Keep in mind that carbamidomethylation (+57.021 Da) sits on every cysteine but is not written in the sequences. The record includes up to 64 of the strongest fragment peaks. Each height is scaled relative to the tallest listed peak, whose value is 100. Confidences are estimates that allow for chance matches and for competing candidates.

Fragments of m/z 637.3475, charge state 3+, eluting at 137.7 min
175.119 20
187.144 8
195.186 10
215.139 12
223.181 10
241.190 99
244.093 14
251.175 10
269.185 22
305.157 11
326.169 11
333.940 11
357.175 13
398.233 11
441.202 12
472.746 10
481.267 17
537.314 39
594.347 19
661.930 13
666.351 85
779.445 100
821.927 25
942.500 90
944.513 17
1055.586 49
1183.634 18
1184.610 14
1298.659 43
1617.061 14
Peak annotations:
m/z 175.12: y1
m/z 187.14: internal TI-28
m/z 215.14: internal TI
m/z 241.19: a2
m/z 244.09: internal DQ
m/z 251.18: b2-18
m/z 269.19: b2
m/z 357.18: internal IDQ
m/z 398.23: b3
m/z 481.27: b4-18
m/z 537.31: y4
m/z 594.35: b5-18
m/z 666.35: y5
m/z 779.45: y6
m/z 942.50: y7
m/z 1055.59: y8
m/z 1183.63: y9
m/z 1298.66: y10
Candidate: (ac)-LLETIDQLYLEYAKR
Reliability: 0.99
Mods: acetylation on the N-terminus; Monoisotopic mass: 1909.0197 Da; Error: +0.5 ppm; Species: Homo sapiens

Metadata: The sample was obtained from Homo sapiens. Conditions of this sample: material: monocyte culture supernatant (secretome); method: SDS-PAGE in-gel digest, nanoLC-MS/MS Q Exactive HCD, label-free. The proteins underwent trypsin digestion. Peptides were fragmented with HCD.